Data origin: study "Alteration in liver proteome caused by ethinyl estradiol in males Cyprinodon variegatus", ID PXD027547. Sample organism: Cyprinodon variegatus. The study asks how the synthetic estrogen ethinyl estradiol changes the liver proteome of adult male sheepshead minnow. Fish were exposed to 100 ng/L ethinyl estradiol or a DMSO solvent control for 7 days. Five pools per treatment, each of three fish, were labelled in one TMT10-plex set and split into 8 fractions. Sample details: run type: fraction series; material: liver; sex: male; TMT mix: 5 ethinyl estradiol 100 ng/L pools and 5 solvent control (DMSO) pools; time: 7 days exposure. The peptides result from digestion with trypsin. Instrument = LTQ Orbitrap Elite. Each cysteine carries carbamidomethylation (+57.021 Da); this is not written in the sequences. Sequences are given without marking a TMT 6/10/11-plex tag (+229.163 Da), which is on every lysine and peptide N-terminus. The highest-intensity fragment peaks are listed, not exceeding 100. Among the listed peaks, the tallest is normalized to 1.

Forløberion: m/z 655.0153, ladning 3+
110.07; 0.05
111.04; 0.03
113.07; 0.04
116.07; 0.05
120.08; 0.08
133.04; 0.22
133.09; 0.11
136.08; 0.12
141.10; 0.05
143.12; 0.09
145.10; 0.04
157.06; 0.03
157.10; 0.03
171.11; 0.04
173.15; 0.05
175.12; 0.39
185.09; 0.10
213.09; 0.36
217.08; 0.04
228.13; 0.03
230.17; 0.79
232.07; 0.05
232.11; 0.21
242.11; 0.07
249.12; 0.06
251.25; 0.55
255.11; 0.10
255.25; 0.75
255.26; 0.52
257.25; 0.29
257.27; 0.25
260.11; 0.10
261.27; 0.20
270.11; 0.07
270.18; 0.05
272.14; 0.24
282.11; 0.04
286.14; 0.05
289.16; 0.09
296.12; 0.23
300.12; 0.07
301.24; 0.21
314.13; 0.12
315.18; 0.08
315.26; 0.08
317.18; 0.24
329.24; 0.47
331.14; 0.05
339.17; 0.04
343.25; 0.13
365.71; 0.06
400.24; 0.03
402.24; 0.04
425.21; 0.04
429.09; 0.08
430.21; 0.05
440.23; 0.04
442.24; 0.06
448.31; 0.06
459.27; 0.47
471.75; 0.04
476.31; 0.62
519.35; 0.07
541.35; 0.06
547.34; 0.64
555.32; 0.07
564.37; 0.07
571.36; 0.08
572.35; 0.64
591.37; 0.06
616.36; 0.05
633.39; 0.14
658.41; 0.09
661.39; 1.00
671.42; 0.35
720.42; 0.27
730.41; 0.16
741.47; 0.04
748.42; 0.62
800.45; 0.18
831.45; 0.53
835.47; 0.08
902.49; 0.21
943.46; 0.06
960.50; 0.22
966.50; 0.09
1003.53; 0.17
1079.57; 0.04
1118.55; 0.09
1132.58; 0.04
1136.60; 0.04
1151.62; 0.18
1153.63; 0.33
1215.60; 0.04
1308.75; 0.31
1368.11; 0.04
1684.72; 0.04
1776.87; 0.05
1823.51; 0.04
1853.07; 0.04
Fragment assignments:
mz,ion
175.12,y1
289.16,y2
402.24,y3
459.27,y4
572.35,y5
671.42,y6
831.45,y7
902.49,y8
1003.53,y9
1215.60,y11
329.24,b1
476.31,b2
547.34,b3
661.39,b4
748.42,b5
960.50,b7
1132.58,b9
272.14,y2-NH3
442.24,y4-NH3
555.32,y5-NH3
730.41,b5-H2O
943.46,b7-NH3
301.24,a1
448.31,a2
519.35,a3
633.39,a4
720.42,a5
143.12,internal LG-CO
157.10,internal SP-CO
171.11,internal LG
185.09,internal SP
213.09,internal PD
217.08,internal DT
228.13,internal LN
232.07,internal AC
232.11,internal CV-CO
260.11,internal CV
270.18,internal VLG
282.11,internal SPD-H2O
296.12,internal PDT-H2O
300.12,internal SPD
314.13,internal PDT
331.14,internal ACV
430.21,internal CVLG
120.08,Imm-F
133.04,Imm-C(cam)
230.17,cleaved tag
Rank 1: VFANSPDTACVLGLNR - 0.99
Monoisotopic mass: 1962.0196 Da | Matched intensity: 63% | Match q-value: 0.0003 | Source protein: ATP-dependent 6-phosphofructokinase (A0A3Q2GNP6) | Location: 699-714 | Observed mass: 1962.024 Da